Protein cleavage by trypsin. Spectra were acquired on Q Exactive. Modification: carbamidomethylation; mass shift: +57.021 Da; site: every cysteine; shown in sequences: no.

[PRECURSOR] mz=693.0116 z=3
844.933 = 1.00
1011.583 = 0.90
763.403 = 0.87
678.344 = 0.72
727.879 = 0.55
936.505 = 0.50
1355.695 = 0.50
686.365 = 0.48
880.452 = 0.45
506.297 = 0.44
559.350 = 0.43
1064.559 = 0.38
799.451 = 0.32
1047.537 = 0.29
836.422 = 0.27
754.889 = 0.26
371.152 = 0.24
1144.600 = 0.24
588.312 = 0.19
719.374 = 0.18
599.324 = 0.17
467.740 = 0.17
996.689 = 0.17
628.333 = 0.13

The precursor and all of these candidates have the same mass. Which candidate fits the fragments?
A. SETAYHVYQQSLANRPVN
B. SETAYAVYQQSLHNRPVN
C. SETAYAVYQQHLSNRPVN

Candidate C. For the b and y ions, the match counts are 4 for A, 9 for B and 11 for C.

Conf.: near certain
Assigned peaks: 599.32 [y5]; 686.37 [y6]; 799.45 [y7]; 936.51 [y8]; 1064.56 [y9]; 1355.70 [y11]; 678.34 [y11^2]; 727.88 [y12^2]; 763.40 [y13^2]; 844.93 [y14^2]; 880.45 [y15^2]; 1047.54 [y9-17]; 588.31 [y10-17^2]; 719.37 [y12-17^2]; 754.89 [y13-17^2]; 836.42 [y14-17^2]; 371.15 [b4-18]